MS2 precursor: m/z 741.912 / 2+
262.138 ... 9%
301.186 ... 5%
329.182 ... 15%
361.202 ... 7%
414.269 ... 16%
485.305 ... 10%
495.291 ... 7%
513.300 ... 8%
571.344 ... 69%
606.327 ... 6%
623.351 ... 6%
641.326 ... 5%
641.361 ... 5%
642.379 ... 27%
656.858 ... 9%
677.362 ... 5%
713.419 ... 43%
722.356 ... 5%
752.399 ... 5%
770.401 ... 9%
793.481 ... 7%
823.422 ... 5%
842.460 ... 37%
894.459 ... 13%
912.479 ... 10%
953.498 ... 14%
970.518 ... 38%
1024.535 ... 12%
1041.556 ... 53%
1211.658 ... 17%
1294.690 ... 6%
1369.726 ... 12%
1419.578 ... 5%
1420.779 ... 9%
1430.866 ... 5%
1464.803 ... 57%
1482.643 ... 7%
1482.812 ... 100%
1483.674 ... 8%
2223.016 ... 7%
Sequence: IGTGLAQEAAPLVDK
Certainty: 99%
PTMs: none
Molecular formula: C65H111N17O22
Explained intensity: 80%
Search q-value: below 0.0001
Precursor neutral mass: 1481.809 Da
Peak annotations: 262.138 y2; 301.186 a4; 329.182 b4; 361.202 y3; 485.305 a6; 495.291 b6-H2O; 513.300 b6; 571.344 y5; 606.327 y12 2+; 623.351 b7-H2O; 641.361 b7; 642.379 y6; 656.858 y13 2+; 713.419 y7; 752.399 b8-H2O; 770.401 b8; 823.422 b9-H2O; 842.460 y8; 894.459 b10-H2O; 912.479 b10; 953.498 y9-NH3; 970.518 y9; 1024.535 y10-NH3; 1041.556 y10; 1211.658 y12; 1294.690 y13-H2O; 1369.726 y14; 1482.812 prec

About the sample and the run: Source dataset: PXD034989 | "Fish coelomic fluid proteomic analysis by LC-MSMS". Proteins were proteolysed with trypsin. MS instrument: timsTOF Pro.